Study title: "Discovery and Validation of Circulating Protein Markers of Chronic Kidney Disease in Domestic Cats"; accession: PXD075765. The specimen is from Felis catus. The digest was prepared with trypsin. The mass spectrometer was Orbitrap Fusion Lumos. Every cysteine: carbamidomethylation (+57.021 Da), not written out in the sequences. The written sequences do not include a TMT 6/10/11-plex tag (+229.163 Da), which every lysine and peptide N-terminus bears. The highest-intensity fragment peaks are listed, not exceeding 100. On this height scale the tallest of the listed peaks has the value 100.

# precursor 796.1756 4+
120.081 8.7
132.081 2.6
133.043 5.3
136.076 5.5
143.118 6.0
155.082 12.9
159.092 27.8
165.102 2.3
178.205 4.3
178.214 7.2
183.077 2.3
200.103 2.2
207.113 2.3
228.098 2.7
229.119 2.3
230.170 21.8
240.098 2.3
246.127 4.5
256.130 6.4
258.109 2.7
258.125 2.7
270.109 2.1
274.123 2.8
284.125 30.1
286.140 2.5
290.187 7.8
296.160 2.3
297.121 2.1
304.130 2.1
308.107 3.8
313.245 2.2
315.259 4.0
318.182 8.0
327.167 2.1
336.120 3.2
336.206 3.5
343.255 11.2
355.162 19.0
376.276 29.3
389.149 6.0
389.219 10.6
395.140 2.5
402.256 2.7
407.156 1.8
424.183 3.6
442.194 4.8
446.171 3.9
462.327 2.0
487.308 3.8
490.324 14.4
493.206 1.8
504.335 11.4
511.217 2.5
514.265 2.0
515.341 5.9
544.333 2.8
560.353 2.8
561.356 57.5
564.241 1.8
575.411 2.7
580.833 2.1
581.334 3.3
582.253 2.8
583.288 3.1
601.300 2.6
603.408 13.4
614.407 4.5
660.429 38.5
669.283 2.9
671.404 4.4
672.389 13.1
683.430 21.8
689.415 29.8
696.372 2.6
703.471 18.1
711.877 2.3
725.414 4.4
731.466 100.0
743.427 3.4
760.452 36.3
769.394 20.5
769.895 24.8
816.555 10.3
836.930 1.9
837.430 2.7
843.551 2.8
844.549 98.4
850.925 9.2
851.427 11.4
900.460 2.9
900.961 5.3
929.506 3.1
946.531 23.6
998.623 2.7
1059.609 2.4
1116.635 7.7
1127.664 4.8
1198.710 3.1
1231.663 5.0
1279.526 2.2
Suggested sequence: LFLGALPGEASSASFCLDGLWAQGQK 0.99
Molecular formula: C139[13C]8H227N33[15N]2O41S
Calculated monoisotopic mass: 3180.6684 Da
Matched intensity: 76%
Backbone bonds with an ion: 18 of 25
Species: Felis catus
Precursor neutral mass: 3180.673 Da
Residues whose order the peaks leave open: P7-G8, S11-L17
Assignments: {"imm. F": 120.081, "imm. C(cam)": 133.043, "internal PG": 155.082, "imm. W": 159.092, "internal AQ": 200.103, "internal LD": 229.119, "whole tag": 230.170, "internal GEA-H2O": 240.098, "internal CL-CO": 246.127, "internal GEA": 258.109, "internal WA": 258.125, "internal CL": 274.123, "internal PGE": 284.125, "internal LDG": 286.140, "internal FC": 308.107, "a1": 315.259, "internal FLG": 318.182, "b1": 343.255, "internal PGEA": 355.162, "y1": 376.276, "internal CLD": 389.149, "internal FLGA": 389.219, "internal SFC": 395.140, "internal PGEAS": 442.194, "internal CLDG": 446.171, "a2": 462.327, "y2-NH3": 487.308, "b2": 490.324, "y2": 504.335, "y3-NH3": 544.333, "y3": 561.356, "a3": 575.411, "b3": 603.408, "b4": 660.429, "y4-H2O": 671.404, "y4-NH3": 672.389, "y4": 689.415, "a5": 703.471, "b5": 731.466, "y5-NH3": 743.427, "y5": 760.452, "a6": 816.555, "b6": 844.549, "y6-NH3": 929.506, "y6": 946.531, "b8": 998.623, "y7": 1059.609, "y8": 1116.635, "b9": 1127.664, "b10": 1198.710, "y9": 1231.663}